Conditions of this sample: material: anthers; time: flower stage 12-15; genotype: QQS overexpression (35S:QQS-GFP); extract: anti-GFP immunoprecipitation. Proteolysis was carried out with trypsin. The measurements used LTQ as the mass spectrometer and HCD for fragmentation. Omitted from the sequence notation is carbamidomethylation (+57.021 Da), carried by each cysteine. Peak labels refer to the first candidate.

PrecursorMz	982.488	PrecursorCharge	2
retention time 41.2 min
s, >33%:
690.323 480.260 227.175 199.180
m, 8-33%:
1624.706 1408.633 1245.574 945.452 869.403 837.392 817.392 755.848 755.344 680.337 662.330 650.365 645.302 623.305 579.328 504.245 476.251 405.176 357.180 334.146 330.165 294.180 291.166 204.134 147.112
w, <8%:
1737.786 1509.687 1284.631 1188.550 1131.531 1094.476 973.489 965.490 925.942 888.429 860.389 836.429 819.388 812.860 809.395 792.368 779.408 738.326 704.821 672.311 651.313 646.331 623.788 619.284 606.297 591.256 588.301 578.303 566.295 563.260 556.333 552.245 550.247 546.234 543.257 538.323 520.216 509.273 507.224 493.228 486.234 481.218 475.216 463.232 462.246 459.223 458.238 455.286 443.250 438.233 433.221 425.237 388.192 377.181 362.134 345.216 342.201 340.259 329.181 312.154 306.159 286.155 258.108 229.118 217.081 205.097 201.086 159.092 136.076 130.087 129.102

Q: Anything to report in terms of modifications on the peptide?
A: The answer is no.

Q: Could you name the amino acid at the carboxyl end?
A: Lysine, symbol K.

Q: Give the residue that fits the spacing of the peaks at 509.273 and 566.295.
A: Between the peaks lies a gap of 57.022, matching glycine (G), for which the residue mass is 57.021.

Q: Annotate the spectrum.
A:
129.102: y1-H2O+
130.087: y1-NH3+
136.076: immonium Y
147.112: y1+
159.092: immonium W
199.180: a2+
204.134: y2+
217.081: internal DT
227.175: b2+
229.118: internal ID
291.166: y3+
312.154: internal IDT-H2O
330.165: internal IDT
340.259: b3+
342.201: internal IID
438.233: y4+
443.250: internal IIDT
455.286: b4+
493.228: internal IDTY
509.273: y5+
538.323: b5-H2O+
556.333: b5+
566.295: y6+
662.330: y8-H2O+
680.337: y8+
704.821: y15++
755.344: y16++
755.848: y16++ 13C
812.860: y17++
817.392: y9+
860.389: y18-H2O++
869.403: y18++
888.429: y10+
925.942: y19++
945.452: y11+
973.489: prec-H2O++
1131.531: y12+
1188.550: y13+
1245.574: y14+
1284.631: b12+
1408.633: y15+
1509.687: y16+
1624.706: y17+
1737.786: y18+

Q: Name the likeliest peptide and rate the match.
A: IIIDTYGGWGAHGGGAFSGK
Estimated confidence: 0.99

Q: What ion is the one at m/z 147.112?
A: What appears at m/z 147.112 is y1+, namely the last residue (K), charge 1+.

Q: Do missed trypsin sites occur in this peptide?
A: No.

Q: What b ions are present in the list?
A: b2, b3, b4, b5 and b12.